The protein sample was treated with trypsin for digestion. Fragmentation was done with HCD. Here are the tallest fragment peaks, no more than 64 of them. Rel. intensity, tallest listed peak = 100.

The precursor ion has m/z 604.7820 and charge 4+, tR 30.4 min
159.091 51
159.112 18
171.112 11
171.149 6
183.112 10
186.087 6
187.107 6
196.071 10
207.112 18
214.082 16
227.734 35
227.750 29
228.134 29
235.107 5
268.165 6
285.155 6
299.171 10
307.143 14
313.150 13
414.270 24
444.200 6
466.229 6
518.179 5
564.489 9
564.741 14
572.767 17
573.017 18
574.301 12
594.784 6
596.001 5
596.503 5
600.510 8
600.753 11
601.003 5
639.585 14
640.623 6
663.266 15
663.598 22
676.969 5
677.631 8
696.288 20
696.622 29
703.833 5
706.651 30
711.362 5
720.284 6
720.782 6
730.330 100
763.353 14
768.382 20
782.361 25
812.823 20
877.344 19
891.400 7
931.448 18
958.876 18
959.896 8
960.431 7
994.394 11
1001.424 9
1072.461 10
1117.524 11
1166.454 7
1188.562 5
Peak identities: y3++ 159.112, y4 414.270, y5 574.301, y6 711.362, y7 768.382, y8 931.448, y8++ 466.229, y9 1117.524, y10 1188.562, y10++ 594.784, y12++ 703.833, y15++ 891.400, y18+++ 706.651, y19+++ 730.330, y20+++ 763.353, y20++++ 572.767, y21+++ 782.361, b3 228.134, b4 299.171, VA internal 171.112, PGL internal 268.165, YGHC[+57.0215] internal 518.179, Imm-W 159.091, y20++++ 13C 573.017
Leading candidate: AGVAAQHSQC[+57.0215]FAAWYGHC[+57.0215]PGLK (confident)
Mods: carbamidomethylation on C10 and carbamidomethylation on C18 | Calculated mass: 2415.1001 Da | Mass error: -0.5 ppm | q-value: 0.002 | Specificity: one end was not made by the enzyme | Residues the ladder does not order: A5-H7, S8-C10, F11-A12, G20-K22